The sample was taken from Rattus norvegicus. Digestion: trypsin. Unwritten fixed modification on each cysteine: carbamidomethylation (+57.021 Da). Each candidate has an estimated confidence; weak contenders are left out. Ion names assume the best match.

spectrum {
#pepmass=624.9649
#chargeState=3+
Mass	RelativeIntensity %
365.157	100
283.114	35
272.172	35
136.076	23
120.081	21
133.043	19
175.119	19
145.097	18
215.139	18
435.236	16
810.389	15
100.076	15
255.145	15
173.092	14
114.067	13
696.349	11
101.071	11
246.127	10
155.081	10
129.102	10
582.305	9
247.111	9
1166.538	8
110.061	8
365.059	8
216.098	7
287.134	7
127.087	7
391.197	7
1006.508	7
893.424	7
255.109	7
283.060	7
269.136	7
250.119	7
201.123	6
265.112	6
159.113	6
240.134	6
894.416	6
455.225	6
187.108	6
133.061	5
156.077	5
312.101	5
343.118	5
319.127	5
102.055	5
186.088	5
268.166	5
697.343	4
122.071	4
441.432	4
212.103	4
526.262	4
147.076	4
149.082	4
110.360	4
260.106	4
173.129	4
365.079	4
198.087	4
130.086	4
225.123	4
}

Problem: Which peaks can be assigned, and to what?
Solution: {"175.12": "y1 +R", "272.17": "y2 +P", "435.24": "y3 +Y", "582.31": "y4 +F", "696.35": "y5 +N", "810.39": "y6 +N", "173.09": "b2 +AT", "287.13": "b4 +GG", "255.15": "y2-NH3", "893.42": "y7-CH4SO", "1006.51": "y8-CH4SO", "1166.54": "y9-CH4SO", "155.08": "b2-H2O", "212.10": "b3-H2O", "526.26": "b7-H2O", "145.10": "a2", "186.09": "internal GGA", "198.09": "internal TGG-H2O", "216.10": "internal TGG", "120.08": "F immonium", "133.04": "C(cam) immonium", "136.08": "Y immonium"}

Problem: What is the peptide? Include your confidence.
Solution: {"ATGGASVVCLM(+15.99)NNFYPR": "high"}

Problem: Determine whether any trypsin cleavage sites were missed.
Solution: Missed cleavages: none.

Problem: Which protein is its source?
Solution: Ig kappa chain C region, B allele (P01835), residues 18 to 34 (not unique: other genes encoding it, 4).

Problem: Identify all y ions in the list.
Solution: y1, y2, y3, y4, y5 and y6.

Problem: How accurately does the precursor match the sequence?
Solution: Calc. m/z 624.9626, error +3.8 ppm.